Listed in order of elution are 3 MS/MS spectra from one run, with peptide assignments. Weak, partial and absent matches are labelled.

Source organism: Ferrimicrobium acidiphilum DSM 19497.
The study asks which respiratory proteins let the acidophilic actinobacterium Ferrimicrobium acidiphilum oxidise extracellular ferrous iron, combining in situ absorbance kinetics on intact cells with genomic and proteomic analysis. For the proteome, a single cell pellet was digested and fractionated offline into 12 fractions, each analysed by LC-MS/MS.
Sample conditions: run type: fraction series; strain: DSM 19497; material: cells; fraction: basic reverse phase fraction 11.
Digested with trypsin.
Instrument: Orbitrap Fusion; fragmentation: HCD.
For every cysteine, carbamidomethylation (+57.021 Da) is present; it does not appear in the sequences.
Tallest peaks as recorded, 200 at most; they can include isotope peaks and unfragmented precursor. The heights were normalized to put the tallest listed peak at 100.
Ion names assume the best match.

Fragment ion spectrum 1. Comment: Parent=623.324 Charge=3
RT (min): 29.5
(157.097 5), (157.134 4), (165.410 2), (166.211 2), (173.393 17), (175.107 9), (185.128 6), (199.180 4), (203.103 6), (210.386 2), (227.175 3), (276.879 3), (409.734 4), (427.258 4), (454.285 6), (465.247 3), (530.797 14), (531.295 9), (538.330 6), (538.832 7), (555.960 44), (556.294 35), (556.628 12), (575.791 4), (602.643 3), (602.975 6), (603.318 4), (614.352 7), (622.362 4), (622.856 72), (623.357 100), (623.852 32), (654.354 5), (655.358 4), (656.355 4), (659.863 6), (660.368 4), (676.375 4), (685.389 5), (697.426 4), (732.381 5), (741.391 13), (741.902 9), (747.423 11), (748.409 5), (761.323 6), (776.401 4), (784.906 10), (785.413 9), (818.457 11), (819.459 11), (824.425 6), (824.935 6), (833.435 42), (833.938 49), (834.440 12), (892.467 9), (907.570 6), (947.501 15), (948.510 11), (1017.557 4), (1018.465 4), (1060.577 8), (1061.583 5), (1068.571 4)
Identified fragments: a2 (175.107), b2 (203.103), internal-LDHV (465.247), y15 3+ (555.960), y15 3+ isotope (556.294), y15 3+ 2nd isotope (556.628), y6 (654.354), y6 isotope (655.358), y12 2+ (659.863), y12 2+ isotope (660.368), y13-H2O 2+ (732.381), y13 2+ (741.391), y14-NH3 2+ (776.401), y14 2+ (784.906), y14 2+ isotope (785.413), y15-H2O 2+ (824.425), y15 2+ (833.435), y15 2+ isotope (833.938), y15 2+ 2nd isotope (834.440)
Proposed peptide: TTPSYSILDHVHLAEGK (prob. 85%) or anything else (prob. 15%)

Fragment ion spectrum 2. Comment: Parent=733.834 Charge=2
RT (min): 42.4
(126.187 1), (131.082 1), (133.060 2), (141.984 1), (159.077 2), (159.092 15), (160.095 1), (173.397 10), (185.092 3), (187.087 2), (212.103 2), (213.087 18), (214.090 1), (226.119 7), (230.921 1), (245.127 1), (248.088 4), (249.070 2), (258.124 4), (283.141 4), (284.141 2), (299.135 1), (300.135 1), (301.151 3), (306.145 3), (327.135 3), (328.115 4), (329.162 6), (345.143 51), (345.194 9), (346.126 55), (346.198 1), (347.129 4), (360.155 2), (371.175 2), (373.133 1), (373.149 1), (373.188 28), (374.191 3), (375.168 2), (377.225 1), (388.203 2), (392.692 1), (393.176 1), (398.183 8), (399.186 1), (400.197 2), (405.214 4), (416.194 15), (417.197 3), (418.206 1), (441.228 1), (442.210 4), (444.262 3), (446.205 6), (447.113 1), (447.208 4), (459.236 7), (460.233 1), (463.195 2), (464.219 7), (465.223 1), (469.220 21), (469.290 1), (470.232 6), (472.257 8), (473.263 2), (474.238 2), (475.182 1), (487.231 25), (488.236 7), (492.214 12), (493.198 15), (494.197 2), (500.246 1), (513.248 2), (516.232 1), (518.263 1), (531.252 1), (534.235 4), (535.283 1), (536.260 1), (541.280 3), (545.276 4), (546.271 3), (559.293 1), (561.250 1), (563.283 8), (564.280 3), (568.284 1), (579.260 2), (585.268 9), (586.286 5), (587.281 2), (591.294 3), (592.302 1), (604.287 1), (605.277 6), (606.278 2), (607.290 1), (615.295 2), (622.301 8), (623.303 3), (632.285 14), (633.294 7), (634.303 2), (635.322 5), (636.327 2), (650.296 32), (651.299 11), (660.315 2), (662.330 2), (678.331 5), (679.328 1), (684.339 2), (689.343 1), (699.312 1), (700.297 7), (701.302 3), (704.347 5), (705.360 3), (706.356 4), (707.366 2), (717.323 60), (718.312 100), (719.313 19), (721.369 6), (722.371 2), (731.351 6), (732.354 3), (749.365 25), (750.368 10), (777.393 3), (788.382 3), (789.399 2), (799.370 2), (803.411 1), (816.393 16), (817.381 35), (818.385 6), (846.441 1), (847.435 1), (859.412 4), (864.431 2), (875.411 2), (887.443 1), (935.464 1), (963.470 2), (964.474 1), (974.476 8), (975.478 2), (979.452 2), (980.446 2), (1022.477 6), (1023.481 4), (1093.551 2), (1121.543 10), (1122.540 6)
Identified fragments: none made
Proposed peptide: not identified

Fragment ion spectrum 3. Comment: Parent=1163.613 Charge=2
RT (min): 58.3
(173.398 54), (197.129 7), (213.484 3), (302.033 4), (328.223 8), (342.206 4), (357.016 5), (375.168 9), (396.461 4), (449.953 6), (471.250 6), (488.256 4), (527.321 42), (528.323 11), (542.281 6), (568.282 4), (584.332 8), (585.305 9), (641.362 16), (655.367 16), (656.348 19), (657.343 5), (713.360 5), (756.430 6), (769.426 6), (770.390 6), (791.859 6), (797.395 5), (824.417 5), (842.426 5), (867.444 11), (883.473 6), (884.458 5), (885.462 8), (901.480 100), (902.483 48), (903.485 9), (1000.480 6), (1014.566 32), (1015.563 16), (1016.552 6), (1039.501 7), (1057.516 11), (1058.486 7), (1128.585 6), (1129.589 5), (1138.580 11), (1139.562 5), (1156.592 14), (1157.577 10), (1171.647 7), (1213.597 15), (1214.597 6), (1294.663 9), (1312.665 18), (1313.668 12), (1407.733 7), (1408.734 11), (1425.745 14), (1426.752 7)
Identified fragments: none made
Proposed peptide: none found